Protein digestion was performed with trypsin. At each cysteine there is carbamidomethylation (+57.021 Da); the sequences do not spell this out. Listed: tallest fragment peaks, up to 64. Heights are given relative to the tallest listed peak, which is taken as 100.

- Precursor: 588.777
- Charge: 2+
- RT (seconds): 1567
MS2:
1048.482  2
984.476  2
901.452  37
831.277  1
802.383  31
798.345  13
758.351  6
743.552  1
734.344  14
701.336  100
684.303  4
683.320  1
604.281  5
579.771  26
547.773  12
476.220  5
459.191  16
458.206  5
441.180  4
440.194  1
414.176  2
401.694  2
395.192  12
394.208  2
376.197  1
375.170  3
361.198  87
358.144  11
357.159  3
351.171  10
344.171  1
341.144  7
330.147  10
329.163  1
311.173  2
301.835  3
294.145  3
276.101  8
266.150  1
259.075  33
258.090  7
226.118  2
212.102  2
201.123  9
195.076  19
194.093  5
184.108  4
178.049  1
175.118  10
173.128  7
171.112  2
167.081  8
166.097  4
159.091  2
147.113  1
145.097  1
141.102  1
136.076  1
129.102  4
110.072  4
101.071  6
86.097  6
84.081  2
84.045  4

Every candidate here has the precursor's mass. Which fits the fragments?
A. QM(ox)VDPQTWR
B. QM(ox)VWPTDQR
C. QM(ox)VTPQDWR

It is C, QM(ox)VTPQDWR. b and y ion matches: 8 for A, 7 for B and 12 for C.

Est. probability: 0.99
Assigned peaks: b6 701.336, y2 361.198, y7 901.452, b2-NH3 259.075, y6 802.383, precursor-H2O^2 579.771, b4-NH3 459.191, b7-H2O 798.345, b3-NH3 358.144, y5^2 351.171, y1 175.118, int. VT 201.123, b2 276.101, b2-H2O 258.090, int. PQD 341.144, int. VT-CO 173.128, a1 101.071, b4 476.220, y4 604.281, b4-H2O 458.206, immonium Q-NH3 84.045, b6-NH3 684.303, b3 375.170, b3-H2O 357.159, b2-CH4SO 212.102, int. PQ 226.118, y8 1048.482, y6^2 401.694, immonium W 159.091, b3-CH4SO 311.173, y2-NH3 344.171, b6-H2O 683.320